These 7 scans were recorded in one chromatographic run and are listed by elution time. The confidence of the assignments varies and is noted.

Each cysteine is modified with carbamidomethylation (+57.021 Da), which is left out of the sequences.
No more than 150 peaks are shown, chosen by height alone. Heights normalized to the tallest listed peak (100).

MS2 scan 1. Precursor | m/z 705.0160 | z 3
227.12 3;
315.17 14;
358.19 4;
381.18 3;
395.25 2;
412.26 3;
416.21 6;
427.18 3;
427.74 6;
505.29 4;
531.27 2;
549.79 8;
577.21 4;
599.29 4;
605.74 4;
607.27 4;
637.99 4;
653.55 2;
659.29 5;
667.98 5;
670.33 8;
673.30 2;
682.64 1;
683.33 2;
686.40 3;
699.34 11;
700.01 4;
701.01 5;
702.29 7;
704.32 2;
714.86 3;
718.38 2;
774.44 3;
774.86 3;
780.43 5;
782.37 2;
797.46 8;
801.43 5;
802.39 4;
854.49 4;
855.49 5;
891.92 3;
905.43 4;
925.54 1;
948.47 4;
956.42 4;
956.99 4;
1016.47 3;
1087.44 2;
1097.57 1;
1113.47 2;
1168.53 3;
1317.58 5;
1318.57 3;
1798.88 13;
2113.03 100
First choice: SNLENKNTDNEGINASHKK
Estimated confidence: probable, 90%
Molecular formula: C85H141N29O34
Neutral mass: 2112.026 Da
Residues the ladder does not order: S1-N2, E4-D9, N10-E11, I13-S16, H17-K19
Explained peaks: precursor+ at 2113.03 | b3+ at 315.17 | y16+ at 1798.88 | precursor-NH3+++ at 699.34 | y7+ at 797.46 | y8++ at 427.74 | y7-NH3+ at 780.43 | y17+++ at 637.99 | y8+ at 854.49 | b4-NH3+ at 427.18 | y3+ at 412.26 | b9+ at 1016.47 | b10-NH3+ at 1113.47 | b7-H2O+ at 782.37 | y3-NH3+ at 395.25 | y10+ at 1097.57

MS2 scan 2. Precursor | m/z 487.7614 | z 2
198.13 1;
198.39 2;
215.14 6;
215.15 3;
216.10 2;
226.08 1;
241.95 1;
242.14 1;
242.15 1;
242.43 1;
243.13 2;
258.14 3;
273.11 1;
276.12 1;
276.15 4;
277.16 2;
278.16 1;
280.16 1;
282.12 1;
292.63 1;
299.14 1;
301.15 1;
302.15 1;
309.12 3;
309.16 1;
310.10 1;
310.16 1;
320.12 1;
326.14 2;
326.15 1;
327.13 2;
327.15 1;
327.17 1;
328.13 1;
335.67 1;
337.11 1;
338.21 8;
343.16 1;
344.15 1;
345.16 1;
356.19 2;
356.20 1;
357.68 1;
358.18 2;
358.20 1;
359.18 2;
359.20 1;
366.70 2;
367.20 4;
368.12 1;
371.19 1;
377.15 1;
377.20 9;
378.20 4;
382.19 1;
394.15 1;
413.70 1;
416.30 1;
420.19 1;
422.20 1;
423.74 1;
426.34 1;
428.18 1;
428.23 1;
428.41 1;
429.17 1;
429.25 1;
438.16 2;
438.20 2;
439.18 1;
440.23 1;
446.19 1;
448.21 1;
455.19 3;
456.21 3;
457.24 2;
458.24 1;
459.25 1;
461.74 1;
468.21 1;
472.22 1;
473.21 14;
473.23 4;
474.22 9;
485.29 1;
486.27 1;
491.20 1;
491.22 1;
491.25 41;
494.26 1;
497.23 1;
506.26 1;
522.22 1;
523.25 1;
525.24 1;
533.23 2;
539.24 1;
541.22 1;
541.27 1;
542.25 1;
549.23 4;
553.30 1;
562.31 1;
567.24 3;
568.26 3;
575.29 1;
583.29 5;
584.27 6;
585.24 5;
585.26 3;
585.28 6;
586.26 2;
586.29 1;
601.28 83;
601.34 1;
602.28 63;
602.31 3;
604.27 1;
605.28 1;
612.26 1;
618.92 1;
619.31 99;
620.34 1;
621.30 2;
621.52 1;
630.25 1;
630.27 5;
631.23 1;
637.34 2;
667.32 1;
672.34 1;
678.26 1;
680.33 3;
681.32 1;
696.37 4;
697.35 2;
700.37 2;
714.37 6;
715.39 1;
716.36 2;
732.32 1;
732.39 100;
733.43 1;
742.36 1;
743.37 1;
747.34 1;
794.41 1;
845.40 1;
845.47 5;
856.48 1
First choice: ELIQNTEK
Estimated confidence: secure, 99%
Molecular formula: C41H71N11O16
Neutral mass: 973.508 Da
Residues the ladder does not order: E7-K8
Explained peaks: y6+ at 732.39 | y5+ at 619.31 | y4+ at 491.25 | y3+ at 377.20 | b3-H2O+ at 338.21 | y6-H2O+ at 714.37 | a2+ at 215.14 | y7+ at 845.47 | y3+ 13C at 378.20 | y4-H2O+ at 473.23 | y2+ at 276.15 | int. IQNT at 457.24 | y6++ at 366.70 | y6-NH3++ at 358.18 | b2+ at 243.13 | int. NT at 216.10 | y2+ 13C at 277.16 | y5-H2O++ at 301.15 | y5++ at 310.16

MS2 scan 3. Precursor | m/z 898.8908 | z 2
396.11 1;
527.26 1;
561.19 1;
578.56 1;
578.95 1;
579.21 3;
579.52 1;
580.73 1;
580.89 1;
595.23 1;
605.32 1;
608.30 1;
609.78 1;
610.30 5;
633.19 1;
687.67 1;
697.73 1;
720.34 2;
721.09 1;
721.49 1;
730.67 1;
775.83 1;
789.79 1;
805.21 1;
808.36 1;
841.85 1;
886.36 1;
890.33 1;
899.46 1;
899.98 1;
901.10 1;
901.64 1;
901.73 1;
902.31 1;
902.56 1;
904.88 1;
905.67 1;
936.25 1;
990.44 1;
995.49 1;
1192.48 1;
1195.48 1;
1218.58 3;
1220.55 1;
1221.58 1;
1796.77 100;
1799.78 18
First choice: GGSDFDPEGKSDGEIMR
Estimated confidence: uncertain, 60%
Neutral mass: 1795.767 Da
Explained peaks: precursor+ at 1796.77 | b6+ at 579.21 | y11+ at 1218.58 | y6+ at 720.34 | b6-H2O+ at 561.19 | y11++ at 609.78 | b12+ at 1192.48 | y5+ at 605.32

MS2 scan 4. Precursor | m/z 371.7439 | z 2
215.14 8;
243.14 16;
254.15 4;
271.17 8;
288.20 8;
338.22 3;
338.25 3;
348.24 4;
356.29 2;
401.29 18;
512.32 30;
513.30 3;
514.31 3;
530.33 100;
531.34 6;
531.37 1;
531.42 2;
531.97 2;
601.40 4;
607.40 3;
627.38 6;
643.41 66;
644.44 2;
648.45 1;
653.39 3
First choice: VIINVGK
Estimated confidence: favoured, 75%
Neutral mass: 741.473 Da
Explained peaks: y5+ at 530.33 | y6+ at 643.41 | y5-NH3+ at 513.30

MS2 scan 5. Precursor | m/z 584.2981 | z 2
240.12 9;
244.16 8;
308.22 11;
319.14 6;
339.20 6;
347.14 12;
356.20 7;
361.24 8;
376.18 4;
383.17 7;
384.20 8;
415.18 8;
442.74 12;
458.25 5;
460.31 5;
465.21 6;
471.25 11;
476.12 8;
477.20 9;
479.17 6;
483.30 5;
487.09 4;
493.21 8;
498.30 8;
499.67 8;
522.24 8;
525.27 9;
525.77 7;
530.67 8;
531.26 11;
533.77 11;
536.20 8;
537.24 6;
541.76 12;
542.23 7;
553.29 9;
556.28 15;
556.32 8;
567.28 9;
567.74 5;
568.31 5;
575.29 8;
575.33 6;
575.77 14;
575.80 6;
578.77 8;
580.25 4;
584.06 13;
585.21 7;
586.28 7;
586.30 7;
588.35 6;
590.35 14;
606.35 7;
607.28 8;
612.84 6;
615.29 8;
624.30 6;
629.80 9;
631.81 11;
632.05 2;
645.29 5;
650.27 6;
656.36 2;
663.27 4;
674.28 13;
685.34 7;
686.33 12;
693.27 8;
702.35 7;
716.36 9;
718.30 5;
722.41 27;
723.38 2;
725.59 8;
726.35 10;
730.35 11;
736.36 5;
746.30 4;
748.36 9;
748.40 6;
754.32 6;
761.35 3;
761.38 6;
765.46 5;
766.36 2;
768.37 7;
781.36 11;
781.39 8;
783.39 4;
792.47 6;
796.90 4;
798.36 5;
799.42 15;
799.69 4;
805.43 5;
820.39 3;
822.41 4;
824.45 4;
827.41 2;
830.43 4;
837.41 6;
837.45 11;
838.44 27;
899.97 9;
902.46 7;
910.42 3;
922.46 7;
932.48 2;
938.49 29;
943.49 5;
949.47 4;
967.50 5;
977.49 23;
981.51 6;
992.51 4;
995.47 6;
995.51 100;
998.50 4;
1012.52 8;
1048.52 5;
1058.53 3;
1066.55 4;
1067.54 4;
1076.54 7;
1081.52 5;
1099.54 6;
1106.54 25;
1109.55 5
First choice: TAGTDFDVLTK
Estimated confidence: secure, 99%
Molecular formula: C51H82N12O19
Neutral mass: 1166.582 Da
Residues the ladder does not order: L9-K11
Explained peaks: y9+ at 995.51 | y8+ at 938.49 | y6+ at 722.41 | y9-H2O+ at 977.49 | y10++ at 533.77 | y7+ at 837.45 | y10-NH3++ at 525.27 | y3+ at 361.24 | precursor-H2O++ at 575.29 | y10-NH3++ 13C at 525.77 | y5+ at 575.33 | precursor-H2O++ 13C at 575.80 | y4+ at 460.31 | y10-H2O+ at 1048.52 | y10+ at 1066.55

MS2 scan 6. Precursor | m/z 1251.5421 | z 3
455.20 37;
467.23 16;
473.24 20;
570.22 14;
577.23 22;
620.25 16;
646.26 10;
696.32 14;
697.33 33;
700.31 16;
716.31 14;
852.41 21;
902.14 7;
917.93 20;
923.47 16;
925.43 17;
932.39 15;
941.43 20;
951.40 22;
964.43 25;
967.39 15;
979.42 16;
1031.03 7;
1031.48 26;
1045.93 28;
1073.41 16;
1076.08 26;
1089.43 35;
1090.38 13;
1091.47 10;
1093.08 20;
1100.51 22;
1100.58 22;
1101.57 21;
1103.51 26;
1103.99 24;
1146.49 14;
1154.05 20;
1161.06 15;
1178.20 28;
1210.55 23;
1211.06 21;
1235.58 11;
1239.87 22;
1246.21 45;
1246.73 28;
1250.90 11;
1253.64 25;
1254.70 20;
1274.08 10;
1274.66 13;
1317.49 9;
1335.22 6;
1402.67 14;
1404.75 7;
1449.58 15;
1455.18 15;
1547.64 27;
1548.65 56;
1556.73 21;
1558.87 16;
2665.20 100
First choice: TSYMYSNNQPFDVGSNNMGSGVQTSYNINSGYQK
Estimated confidence: uncertain, 60%
Neutral mass: 3751.604 Da
Explained peaks: b9+ at 1089.43 | b13+ at 1547.64 | y21++ at 1103.51 | y19++ at 1031.48 | y23++ at 1210.55 | y23++ 13C at 1211.06 | y8+ at 923.47 | y6+ at 696.32 | y12+ at 1402.67 | b5+ at 646.26

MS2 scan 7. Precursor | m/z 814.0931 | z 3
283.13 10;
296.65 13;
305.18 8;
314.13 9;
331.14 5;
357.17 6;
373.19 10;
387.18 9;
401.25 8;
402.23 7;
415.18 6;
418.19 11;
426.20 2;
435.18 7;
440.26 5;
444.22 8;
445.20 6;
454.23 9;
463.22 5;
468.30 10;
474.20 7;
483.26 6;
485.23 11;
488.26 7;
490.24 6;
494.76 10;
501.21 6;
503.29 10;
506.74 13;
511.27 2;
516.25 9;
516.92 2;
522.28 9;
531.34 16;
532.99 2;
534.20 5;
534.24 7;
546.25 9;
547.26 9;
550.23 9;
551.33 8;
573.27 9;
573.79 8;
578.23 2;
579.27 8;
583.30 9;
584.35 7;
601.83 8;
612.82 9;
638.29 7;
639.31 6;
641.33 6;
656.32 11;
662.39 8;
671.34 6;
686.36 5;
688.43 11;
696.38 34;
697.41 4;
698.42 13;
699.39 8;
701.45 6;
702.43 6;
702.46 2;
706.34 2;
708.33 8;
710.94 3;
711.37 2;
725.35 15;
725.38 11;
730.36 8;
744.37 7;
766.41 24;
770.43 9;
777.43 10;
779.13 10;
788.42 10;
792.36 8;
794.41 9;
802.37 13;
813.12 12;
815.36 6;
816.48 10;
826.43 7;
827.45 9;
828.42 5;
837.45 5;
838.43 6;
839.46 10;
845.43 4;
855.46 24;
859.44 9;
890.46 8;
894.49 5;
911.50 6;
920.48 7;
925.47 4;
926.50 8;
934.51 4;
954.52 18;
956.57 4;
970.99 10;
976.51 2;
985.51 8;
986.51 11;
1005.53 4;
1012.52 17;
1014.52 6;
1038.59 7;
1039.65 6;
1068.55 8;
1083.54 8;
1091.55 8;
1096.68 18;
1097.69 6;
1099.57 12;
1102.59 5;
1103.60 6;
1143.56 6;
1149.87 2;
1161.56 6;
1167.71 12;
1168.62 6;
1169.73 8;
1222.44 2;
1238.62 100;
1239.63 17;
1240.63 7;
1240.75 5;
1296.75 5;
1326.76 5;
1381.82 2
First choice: LQLNDASLVFTPESSAALGFGFR
Estimated confidence: probable, 90%
Molecular formula: C111H170N28O34
Neutral mass: 2439.257 Da
Residues the ladder does not order: L1-L8, F10-T11, P12-E13, S14-A17, G19-R23
Explained peaks: y12+ at 1238.62 | y6+ at 696.38 | b8+ at 855.46 | b9+ at 954.52 | y10+ at 1012.52 | y12+ 13C at 1239.63 | b7-NH3+ at 725.35 | int. PES at 314.13 | y5+ at 583.30 | y21-NH3++ at 1091.55 | y12+ 13C2 at 1240.63 | int. TPES at 415.18 | b8-NH3+ at 838.43 | b8-H2O+ at 837.45

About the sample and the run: Organism: Flavobacterium johnsoniae. The proteins were cleaved with trypsin. Spectra were acquired on timsTOF Pro.